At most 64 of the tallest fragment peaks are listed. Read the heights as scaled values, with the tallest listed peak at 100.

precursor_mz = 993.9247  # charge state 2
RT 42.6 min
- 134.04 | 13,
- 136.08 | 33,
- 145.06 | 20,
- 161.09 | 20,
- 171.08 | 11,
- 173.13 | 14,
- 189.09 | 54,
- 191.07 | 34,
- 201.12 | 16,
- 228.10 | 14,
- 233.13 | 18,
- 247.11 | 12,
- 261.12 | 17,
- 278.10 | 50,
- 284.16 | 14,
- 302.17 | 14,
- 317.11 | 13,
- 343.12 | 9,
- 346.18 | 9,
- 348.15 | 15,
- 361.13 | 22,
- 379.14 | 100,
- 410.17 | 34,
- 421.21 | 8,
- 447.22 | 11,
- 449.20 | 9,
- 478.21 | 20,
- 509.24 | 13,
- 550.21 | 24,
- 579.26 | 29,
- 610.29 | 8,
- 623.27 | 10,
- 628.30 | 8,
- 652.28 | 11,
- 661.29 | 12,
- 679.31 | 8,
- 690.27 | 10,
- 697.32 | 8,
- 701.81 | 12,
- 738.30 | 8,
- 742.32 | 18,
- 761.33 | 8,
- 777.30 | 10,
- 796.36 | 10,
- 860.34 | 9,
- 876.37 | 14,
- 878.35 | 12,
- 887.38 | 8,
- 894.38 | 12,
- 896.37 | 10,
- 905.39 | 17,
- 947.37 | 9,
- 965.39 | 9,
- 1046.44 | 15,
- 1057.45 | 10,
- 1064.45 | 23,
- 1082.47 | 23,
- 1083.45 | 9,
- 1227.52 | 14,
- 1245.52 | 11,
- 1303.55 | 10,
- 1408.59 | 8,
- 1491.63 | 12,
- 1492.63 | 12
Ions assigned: 134.04 y1, 191.07 y2, 278.10 y3, 379.14 y4, 478.21 y5, 579.26 y6, 742.32 y7, 905.39 y8, 189.09 b2, 449.20 b4, 623.27 b6, 738.30 b7, 1082.47 b11, 1245.52 b12, 1408.59 b13, 361.13 y4-H2O, 887.38 y8-H2O, 171.08 b2-H2O, 777.30 b8-H2O, 878.35 b9-H2O, 965.39 b10-H2O, 1064.45 b11-H2O, 1227.52 b12-H2O, 1491.63 b14-H2O, 161.09 a2, 421.21 a4, 145.06 int. SG, 173.13 int. TV-CO, 201.12 int. TV, 233.13 int. PY-CO, 261.12 int. PY, 284.16 int. TVT-H2O, 302.17 int. TVT, 348.15 int. SPY, 550.21 int. PYSSN(+0.98), 136.08 imm Y, 1492.63 b14-H2O M+1
Sequence: TSPYSSN(+0.98)GTSVYYTVTSGD
Match probability: 0.99
Precursor error: -1.5 ppm
Intensity explained: 71%
Bond coverage: 12 of 18
Order not fixed by the main ion series: T1-S2, P3-Y4, G8-V11

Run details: The sample was obtained from Homo sapiens. The experiment used HCD for fragmentation.